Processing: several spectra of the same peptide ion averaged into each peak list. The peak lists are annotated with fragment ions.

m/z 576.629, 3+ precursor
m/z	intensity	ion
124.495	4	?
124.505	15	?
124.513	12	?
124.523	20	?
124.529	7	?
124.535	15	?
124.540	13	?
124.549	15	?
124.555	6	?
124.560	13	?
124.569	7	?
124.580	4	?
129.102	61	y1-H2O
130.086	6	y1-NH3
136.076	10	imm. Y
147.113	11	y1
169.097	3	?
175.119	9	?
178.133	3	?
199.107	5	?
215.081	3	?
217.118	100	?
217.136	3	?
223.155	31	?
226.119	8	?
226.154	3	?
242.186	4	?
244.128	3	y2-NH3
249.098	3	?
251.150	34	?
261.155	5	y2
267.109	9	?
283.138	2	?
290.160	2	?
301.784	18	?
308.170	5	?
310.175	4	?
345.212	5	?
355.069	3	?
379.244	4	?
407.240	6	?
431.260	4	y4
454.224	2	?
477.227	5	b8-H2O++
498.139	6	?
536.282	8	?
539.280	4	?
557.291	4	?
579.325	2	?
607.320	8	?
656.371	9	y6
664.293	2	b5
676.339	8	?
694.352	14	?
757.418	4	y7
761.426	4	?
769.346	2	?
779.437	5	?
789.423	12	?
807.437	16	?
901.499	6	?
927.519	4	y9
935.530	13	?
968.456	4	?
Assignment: KYNEEHGITPQGLNK (fairly high)
Mods: none
Monoisotopic mass: 1726.8638 Da
Bond coverage: 7 of 14
Protein's organism: Escherichia coli

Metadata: The material is from Escherichia coli. Fragmentation was done with HCD.